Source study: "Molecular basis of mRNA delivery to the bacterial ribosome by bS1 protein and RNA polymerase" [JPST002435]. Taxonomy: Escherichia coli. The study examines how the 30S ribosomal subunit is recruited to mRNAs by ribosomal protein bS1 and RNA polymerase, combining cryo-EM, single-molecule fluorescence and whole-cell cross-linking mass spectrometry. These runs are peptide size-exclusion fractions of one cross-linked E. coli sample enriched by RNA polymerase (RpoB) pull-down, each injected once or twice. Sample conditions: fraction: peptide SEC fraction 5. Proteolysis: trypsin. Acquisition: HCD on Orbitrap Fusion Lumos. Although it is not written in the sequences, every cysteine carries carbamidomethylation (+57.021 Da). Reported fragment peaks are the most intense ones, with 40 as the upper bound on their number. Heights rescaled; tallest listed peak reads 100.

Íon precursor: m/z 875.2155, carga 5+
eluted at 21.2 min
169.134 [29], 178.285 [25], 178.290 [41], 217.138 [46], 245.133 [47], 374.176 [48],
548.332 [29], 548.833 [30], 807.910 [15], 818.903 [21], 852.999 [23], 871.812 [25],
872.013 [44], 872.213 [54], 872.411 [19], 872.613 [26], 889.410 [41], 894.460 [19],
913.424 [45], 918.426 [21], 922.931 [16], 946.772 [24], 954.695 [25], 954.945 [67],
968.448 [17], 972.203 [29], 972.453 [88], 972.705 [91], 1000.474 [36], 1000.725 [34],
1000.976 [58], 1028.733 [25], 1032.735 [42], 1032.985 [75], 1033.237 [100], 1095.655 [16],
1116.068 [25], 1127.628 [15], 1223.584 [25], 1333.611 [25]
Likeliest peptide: LMEIAQQQHAQQQTAGADASANNAKDDDVVDAE[Methyl]FEEVKDK (25%) or LMEIAQQQHAQQQTAGADASANNAKDDDVVD[Methyl]AEFEEVKDK (10%)
Localization is not certain.
Precursor neutral mass: 4371.041 Da
Marked peaks for the leading candidate:
a2 217.138
b2 245.133
b3 374.176
p-NH3 5+ 871.812
p-NH3 5+ M+1 872.013
p-NH3 5+ M+2 872.213
p-NH3 5+ M+3 872.411
y25 3+ 889.410
y7 894.460
y27 3+ 946.772
y10 1223.584
y25 2+ 1333.611